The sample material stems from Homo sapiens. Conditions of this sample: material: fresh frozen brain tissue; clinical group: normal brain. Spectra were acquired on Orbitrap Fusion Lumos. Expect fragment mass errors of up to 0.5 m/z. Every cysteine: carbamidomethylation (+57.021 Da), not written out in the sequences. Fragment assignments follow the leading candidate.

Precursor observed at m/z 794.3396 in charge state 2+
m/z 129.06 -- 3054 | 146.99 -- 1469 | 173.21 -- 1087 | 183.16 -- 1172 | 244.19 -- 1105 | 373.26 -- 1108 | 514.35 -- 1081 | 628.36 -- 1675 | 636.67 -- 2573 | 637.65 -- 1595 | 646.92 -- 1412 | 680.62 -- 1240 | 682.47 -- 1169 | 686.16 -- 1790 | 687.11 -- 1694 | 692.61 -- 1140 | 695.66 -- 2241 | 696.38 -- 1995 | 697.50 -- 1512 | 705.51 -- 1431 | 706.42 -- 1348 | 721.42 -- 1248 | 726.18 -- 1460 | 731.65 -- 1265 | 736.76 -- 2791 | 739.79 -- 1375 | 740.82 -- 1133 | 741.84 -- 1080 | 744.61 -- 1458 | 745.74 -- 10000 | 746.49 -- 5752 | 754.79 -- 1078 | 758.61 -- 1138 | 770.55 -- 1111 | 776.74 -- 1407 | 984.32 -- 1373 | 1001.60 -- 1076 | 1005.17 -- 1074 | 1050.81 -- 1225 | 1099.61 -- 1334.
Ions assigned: 146.99 (y1), 726.18 (y6), 984.32 (y8), 1099.61 (y9), 721.42 (b12^2+), 129.06 (y1-H2O), 514.35 (y5-H3PO4), 628.36 (y6-H3PO4), 183.16 (b2-H2O), 173.21 (a2), 745.74 (precursor-H3PO4^2+)
Possible identities:
* VTQCDEENGT(ph)VKK | 99%
Chemical formula: C60H103N18O28PS | Calculated monoisotopic mass: 1586.6648 Da | Error: -0.1 ppm | Share of listed intensity explained: 35% | Bonds covered: 4 of 12 | Protein's organism: Homo sapiens | Order taken from the database: V1-C4, N8-K12